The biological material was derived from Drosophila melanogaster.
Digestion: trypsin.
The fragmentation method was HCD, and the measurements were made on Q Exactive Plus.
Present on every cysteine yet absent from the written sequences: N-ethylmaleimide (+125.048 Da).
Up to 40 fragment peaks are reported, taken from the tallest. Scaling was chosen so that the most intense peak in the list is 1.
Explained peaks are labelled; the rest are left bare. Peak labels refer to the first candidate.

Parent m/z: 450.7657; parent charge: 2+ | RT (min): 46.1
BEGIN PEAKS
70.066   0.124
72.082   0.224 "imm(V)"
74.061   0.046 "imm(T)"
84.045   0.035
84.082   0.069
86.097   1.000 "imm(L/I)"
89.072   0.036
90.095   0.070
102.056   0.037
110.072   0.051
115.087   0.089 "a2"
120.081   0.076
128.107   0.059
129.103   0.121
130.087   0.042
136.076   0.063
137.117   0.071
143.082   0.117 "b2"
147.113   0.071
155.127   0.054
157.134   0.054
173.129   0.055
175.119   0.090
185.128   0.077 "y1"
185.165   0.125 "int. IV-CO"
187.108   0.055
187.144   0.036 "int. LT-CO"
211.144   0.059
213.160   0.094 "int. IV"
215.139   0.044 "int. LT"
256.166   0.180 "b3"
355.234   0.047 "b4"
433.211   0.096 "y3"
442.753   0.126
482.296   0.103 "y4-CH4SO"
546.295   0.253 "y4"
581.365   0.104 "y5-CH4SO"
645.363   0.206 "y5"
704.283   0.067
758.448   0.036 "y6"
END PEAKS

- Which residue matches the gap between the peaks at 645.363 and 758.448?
  Spacing 113.085 -> leucine or isoleucine (L/I), residue mass 113.084.

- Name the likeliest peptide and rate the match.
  {"AAIVLTM[+15.9949]R[+10.0083]": 0.99}